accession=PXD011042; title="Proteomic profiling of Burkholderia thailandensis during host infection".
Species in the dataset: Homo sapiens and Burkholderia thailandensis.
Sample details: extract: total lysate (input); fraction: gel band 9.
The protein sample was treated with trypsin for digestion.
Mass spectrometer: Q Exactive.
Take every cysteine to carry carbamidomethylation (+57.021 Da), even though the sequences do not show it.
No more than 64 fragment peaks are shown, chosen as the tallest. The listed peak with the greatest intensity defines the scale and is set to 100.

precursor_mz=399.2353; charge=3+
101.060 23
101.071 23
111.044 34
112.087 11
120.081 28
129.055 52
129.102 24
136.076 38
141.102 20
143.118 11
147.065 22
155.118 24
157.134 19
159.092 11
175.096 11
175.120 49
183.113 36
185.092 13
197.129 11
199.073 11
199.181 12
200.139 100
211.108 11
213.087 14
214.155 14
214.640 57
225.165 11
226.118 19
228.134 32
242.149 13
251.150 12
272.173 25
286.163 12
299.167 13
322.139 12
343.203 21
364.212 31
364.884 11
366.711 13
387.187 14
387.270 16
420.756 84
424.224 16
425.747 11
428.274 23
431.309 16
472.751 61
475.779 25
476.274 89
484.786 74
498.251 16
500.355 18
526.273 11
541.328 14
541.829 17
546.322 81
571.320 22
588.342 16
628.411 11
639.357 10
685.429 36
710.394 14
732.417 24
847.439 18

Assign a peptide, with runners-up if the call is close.
NLQLALDRPR (prob. 99%)

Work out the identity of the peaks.
101.071 = Q immonium, 112.087 = R-NH3 immonium, 175.120 = y1, 200.139 = a2, 211.108 = b2-NH3, 214.640 = y3 2+, 228.134 = b2, 272.173 = y2, 364.212 = y6 2+, 420.756 = y7 2+, 428.274 = y3, 475.779 = y8-H2O 2+, 476.274 = y8-NH3 2+, 484.786 = y8 2+, 526.273 = y4-NH3, 541.328 = y9 2+, 541.829 = y9 2+ isotope, 639.357 = y5-NH3, 710.394 = y6-NH3

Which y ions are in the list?
y1, y2, y3, y6, y7, y8 and y9.

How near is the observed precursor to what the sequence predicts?
The m/z calculates to 399.2350, so the error is +0.6 ppm.

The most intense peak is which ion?
The peak at m/z 200.139 is the ion a2, which here means the first 2 residues (NL), charge 1+, minus CO.